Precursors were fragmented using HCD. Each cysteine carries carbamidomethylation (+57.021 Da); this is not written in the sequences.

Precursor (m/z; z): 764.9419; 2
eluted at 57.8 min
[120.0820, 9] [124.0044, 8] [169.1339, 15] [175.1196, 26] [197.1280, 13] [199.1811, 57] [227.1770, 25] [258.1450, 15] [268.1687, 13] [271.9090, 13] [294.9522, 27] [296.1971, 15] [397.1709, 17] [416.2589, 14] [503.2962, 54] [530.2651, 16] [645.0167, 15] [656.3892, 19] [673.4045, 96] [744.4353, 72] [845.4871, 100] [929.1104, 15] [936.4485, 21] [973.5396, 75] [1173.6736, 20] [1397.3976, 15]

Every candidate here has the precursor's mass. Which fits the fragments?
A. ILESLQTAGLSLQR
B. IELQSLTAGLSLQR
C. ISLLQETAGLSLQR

A = ILESLQTAGLSLQR. The matched b and y ions number 9 for A, 7 for B and 6 for C.

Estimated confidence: 99%
What each peak is:
* 175.1196 = y1
* 199.1811 = a2
* 227.1770 = b2
* 258.1450 = internal GLS
* 416.2589 = y3
* 503.2962 = y4
* 673.4045 = y6
* 744.4353 = y7
* 845.4871 = y8
* 973.5396 = y9
* 1173.6736 = y11